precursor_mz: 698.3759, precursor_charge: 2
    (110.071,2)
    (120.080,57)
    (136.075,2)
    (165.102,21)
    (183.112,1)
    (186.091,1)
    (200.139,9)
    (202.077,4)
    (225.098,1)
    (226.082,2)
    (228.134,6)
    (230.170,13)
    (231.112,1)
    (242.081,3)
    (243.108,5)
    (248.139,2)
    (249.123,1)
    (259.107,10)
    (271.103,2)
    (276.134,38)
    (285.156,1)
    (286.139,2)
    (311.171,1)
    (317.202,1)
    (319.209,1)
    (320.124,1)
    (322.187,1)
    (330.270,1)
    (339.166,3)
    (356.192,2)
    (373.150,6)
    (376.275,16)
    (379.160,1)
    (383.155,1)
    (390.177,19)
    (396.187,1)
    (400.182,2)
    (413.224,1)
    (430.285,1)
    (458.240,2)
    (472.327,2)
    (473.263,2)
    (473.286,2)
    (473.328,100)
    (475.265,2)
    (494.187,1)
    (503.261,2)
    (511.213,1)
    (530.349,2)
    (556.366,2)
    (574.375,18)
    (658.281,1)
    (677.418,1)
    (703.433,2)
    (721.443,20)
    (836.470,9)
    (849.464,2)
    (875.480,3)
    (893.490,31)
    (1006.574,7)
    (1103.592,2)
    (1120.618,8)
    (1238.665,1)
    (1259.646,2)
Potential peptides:
  FQNLGDFTPK[+229.1629] | confident, 99%
Monoisotopic mass: 1394.7397 Da; Precursor mass error: -1.8 ppm; Explained intensity: 85%; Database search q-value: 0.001; Precursor neutral mass: 1394.737 Da
What each peak is:
120.080 imm F
200.139 NL-CO internal
228.134 NL internal
230.170 intact tag
231.112 FT-H2O internal
243.108 QN internal
248.139 a2
249.123 FT internal
259.107 b2-NH3
276.134 b2
285.156 NLG internal
286.139 LGD internal
320.124 GDF internal
356.192 QNL internal
373.150 b3-NH3
376.275 y1
390.177 b3
400.182 NLGD internal
473.328 y2
475.265 a4
503.261 b4
556.366 y3-H2O
574.375 y3
658.281 b6-NH3
703.433 y4-H2O
721.443 y4
836.470 y5
875.480 y6-H2O
893.490 y6
1006.574 y7
1103.592 y8-NH3
1120.618 y8

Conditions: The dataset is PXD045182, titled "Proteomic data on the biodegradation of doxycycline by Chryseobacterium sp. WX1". Material from Chryseobacterium sp. P567 was analysed. A doxycycline-degrading bacterium, Chryseobacterium sp. WX1, was studied to understand the molecular basis of doxycycline degradation. Cells were grown in triplicate in degradation medium with or without doxycycline (50 mg/L) for 24 h, and proteomes were compared by TMT-labelled quantitative proteomics, with the pooled TMT sample fractionated into 14 runs. The protease here was trypsin. Recorded with HCD fragmentation (instrument: Orbitrap Exploris 480).